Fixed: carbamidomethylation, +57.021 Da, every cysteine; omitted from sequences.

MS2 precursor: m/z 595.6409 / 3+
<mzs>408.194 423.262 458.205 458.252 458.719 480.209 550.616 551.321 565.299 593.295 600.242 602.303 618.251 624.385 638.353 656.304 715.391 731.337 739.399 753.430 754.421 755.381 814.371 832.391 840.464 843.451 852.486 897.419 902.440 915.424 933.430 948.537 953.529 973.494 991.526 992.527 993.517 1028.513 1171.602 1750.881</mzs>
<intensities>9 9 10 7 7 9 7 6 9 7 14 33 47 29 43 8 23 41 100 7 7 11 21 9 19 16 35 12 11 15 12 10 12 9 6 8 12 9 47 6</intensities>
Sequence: THYSELTTLTSQYIK (confident)
Elemental formula: C80H125N19O27 | Monoisotopic mass: 1783.8992 Da | Error: +0.9 ppm | Share of listed intensity explained: 54% | Bond coverage: 8 of 14 | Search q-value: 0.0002 | Neutral mass: 1783.901 Da | Order taken from the database: T1-E5, Y13-K15
Annotation: 423.262 y3, 480.209 int. TSQY, 551.321 y4, 600.242 b5-H2O, 618.251 b5, 638.353 y5, 731.337 b6, 739.399 y6, 814.371 b7-H2O, 832.391 b7, 852.486 y7, 915.424 b8-H2O, 933.430 b8, 953.529 y8, 1028.513 b9-H2O

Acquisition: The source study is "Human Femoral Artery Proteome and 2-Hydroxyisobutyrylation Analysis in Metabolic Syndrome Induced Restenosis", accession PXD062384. The sample was prepared from Homo sapiens. Digestion enzyme: trypsin. The instrument used was timsTOF Pro. Where isotope peaks gave a fragment's charge, it was converted to its singly charged m/z.